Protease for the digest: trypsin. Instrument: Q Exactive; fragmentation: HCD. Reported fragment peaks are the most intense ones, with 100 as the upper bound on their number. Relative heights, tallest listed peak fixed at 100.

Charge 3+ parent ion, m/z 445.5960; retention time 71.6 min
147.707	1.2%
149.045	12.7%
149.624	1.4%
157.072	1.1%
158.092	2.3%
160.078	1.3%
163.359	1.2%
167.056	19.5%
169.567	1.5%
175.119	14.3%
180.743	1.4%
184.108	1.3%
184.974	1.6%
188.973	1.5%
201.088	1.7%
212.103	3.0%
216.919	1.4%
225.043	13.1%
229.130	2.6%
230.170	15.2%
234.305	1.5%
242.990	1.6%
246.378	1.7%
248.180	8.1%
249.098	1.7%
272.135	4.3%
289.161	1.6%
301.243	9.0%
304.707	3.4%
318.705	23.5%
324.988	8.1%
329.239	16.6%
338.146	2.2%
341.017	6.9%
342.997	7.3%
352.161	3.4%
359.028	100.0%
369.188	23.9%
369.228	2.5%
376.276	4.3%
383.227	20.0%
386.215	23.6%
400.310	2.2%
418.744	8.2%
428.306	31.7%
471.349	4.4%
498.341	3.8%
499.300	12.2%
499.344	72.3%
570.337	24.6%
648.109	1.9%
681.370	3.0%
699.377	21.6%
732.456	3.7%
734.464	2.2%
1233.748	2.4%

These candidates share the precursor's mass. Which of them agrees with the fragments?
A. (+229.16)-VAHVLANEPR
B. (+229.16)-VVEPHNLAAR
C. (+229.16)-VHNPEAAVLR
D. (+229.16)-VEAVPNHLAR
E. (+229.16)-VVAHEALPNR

Answer: E, (+229.16)-VVAHEALPNR. Matched ions (b and y): 4 for A, 4 for B, 2 for C, 2 for D and 12 for E.

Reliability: secure
Ion assignments: 175.119 -> y(1)+, 289.161 -> y(2)+, 386.215 -> y(3)+, 499.300 -> y(4)+, 570.337 -> y(5)+, 699.377 -> y(6)+, 329.239 -> b(1)+, 428.306 -> b(2)+, 499.344 -> b(3)+, 318.705 -> b(4)++, 383.227 -> b(5)++, 418.744 -> b(6)++, 158.092 -> y(1)-NH3+, 272.135 -> y(2)-NH3+, 369.188 -> y(3)-NH3+, 681.370 -> y(6)-H2O+, 301.243 -> a(1)+, 400.310 -> a(2)+, 471.349 -> a(3)+, 184.108 -> internal PN-CO, 201.088 -> internal EA, 212.103 -> internal PN, 338.146 -> internal AHE, 230.170 -> tag ion